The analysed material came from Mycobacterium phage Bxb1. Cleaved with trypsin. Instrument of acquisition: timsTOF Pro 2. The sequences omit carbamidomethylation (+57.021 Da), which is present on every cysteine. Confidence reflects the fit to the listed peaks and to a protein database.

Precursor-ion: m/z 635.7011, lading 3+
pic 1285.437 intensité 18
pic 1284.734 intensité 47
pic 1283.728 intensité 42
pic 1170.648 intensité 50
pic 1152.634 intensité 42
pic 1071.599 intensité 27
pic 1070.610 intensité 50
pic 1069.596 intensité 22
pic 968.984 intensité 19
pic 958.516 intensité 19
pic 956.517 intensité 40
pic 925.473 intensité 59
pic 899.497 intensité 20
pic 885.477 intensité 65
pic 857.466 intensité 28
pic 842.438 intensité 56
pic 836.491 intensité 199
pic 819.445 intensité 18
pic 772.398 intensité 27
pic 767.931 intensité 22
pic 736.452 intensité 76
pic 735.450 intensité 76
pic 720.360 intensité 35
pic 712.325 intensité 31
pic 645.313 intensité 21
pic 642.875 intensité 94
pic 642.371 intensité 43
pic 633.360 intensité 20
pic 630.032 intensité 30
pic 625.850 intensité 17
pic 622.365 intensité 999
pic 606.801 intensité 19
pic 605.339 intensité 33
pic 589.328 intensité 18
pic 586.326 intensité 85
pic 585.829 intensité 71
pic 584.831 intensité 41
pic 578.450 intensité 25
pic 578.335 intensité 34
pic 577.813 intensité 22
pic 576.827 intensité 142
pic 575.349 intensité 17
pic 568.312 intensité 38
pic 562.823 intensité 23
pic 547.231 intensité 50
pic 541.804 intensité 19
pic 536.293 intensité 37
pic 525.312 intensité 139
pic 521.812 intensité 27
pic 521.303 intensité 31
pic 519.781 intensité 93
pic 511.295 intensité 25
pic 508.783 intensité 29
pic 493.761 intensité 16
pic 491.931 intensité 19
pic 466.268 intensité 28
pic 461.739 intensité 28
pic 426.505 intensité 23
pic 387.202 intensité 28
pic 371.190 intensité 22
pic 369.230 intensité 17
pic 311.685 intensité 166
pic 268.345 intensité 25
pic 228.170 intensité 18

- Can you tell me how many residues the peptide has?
  Residues: 18.

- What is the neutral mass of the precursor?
  Subtract 1.00728 from the m/z and multiply the result by 3: 1904.081 Da.

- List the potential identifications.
  VKPFNGELALTLPPGPVR - 0.99

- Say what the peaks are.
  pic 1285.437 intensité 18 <unassigned>
pic 1284.734 intensité 47 <b12 iso1>
pic 1283.728 intensité 42 <b12>
pic 1170.648 intensité 50 <b11>
pic 1152.634 intensité 42 <b11-18>
pic 1071.599 intensité 27 <unassigned>
pic 1070.610 intensité 50 <unassigned>
pic 1069.596 intensité 22 <b10>
pic 968.984 intensité 19 <unassigned>
pic 958.516 intensité 19 <unassigned>
pic 956.517 intensité 40 <b9>
pic 925.473 intensité 59 <unassigned>
pic 899.497 intensité 20 <unassigned>
pic 885.477 intensité 65 <b8>
pic 857.466 intensité 28 <b17-17^2>
pic 842.438 intensité 56 <unassigned>
pic 836.491 intensité 199 <y8>
pic 819.445 intensité 18 <unassigned>
pic 772.398 intensité 27 <b7>
pic 767.931 intensité 22 <b15^2>
pic 736.452 intensité 76 <unassigned>
pic 735.450 intensité 76 <y7>
pic 720.360 intensité 35 <unassigned>
pic 712.325 intensité 31 <unassigned>
pic 645.313 intensité 21 <unassigned>
pic 642.875 intensité 94 <unassigned>
pic 642.371 intensité 43 <b12^2>
pic 633.360 intensité 20 <b12-18^2>
pic 630.032 intensité 30 <precursor-17^3>
pic 625.850 intensité 17 <unassigned>
pic 622.365 intensité 999 <y6>
pic 606.801 intensité 19 <unassigned>
pic 605.339 intensité 33 <y6-17>
pic 589.328 intensité 18 <unassigned>
pic 586.326 intensité 85 <b5>
pic 585.829 intensité 71 <b11^2>
pic 584.831 intensité 41 <unassigned>
pic 578.450 intensité 25 <unassigned>
pic 578.335 intensité 34 <unassigned>
pic 577.813 intensité 22 <unassigned>
pic 576.827 intensité 142 <b11-18^2>
pic 575.349 intensité 17 <unassigned>
pic 568.312 intensité 38 <unassigned>
pic 562.823 intensité 23 <unassigned>
pic 547.231 intensité 50 <unassigned>
pic 541.804 intensité 19 <unassigned>
pic 536.293 intensité 37 <unassigned>
pic 525.312 intensité 139 <y5>
pic 521.812 intensité 27 <unassigned>
pic 521.303 intensité 31 <unassigned>
pic 519.781 intensité 93 <unassigned>
pic 511.295 intensité 25 <unassigned>
pic 508.783 intensité 29 <unassigned>
pic 493.761 intensité 16 <unassigned>
pic 491.931 intensité 19 <unassigned>
pic 466.268 intensité 28 <unassigned>
pic 461.739 intensité 28 <unassigned>
pic 426.505 intensité 23 <unassigned>
pic 387.202 intensité 28 <unassigned>
pic 371.190 intensité 22 <internal GELA>
pic 369.230 intensité 17 <unassigned>
pic 311.685 intensité 166 <y6^2>
pic 268.345 intensité 25 <unassigned>
pic 228.170 intensité 18 <b2>

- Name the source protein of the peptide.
  Minor tail protein (6, Q9B0B5), residues 41 to 58.

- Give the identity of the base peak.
  The m/z 622.365 peak is y6, meaning the last 6 residues (PPGPVR), charge 1+.

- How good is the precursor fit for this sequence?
  Taking 635.7034 as the calculated m/z, the error equals -3.6 ppm.